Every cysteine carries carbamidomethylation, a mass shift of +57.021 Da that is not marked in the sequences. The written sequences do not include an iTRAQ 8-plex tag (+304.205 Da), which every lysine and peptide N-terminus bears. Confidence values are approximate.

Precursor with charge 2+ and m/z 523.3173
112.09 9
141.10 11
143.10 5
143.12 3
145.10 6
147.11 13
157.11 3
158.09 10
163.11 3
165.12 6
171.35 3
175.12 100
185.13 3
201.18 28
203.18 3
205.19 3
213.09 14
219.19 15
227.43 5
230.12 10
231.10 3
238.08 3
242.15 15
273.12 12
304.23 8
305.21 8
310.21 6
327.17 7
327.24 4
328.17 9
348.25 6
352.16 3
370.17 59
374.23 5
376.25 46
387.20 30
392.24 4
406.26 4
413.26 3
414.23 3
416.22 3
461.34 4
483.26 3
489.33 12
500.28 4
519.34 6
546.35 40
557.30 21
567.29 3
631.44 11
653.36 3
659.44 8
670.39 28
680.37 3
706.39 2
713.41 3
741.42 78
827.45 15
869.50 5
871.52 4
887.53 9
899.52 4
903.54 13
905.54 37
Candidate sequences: {"ALGLPDR": 0.75}
Annotated peaks: {"y1": 175.12, "y3": 387.20, "y4": 500.28, "y5": 557.30, "y6": 670.39, "b1": 376.25, "b2": 489.33, "b3": 546.35, "b4": 659.44, "b6": 871.52, "y1-H2O": 157.11, "y1-NH3": 158.09, "y2-NH3": 273.12, "y3-NH3": 370.17, "y4-NH3": 483.26, "y6-NH3": 653.36, "a1": 348.25, "a2": 461.34, "a4": 631.44, "PD internal": 213.09, "imm R-NH3": 112.09, "intact tag": 305.21}

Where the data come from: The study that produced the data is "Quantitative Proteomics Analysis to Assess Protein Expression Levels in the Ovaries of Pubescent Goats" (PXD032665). Species sampled: Capra hircus. Conditions of this sample: strain: Anhui white goat; material: ovary; itraq mix: prepubertal and pubertal ovaries. Enzyme used for proteolysis: trypsin. The instrument used was Q Exactive HF.